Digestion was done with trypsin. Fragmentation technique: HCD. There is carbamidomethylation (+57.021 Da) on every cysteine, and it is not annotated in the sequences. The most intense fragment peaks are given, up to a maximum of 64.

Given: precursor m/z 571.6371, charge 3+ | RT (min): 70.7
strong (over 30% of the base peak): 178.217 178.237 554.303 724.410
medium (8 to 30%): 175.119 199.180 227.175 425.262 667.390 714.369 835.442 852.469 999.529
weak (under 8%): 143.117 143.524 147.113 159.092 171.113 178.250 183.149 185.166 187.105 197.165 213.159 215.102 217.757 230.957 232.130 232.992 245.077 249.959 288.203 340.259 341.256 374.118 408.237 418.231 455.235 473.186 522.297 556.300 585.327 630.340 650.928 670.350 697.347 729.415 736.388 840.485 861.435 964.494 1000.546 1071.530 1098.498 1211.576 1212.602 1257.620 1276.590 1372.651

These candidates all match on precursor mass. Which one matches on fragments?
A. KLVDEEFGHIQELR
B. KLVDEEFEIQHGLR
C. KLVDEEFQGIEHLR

C

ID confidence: 99%
Fragment matches:
y1	175.119
y2	288.203
b3	341.256
internal DEE	374.118
y3-NH3	408.237
y3	425.262
internal VDEE	473.186
y4	554.303
b5	585.327
y5	667.390
b6-NH3	697.347
b6	714.369
y6	724.410
y7-NH3	835.442
y7	852.469
b7	861.435
y8	999.529
y10	1257.620
y11	1372.651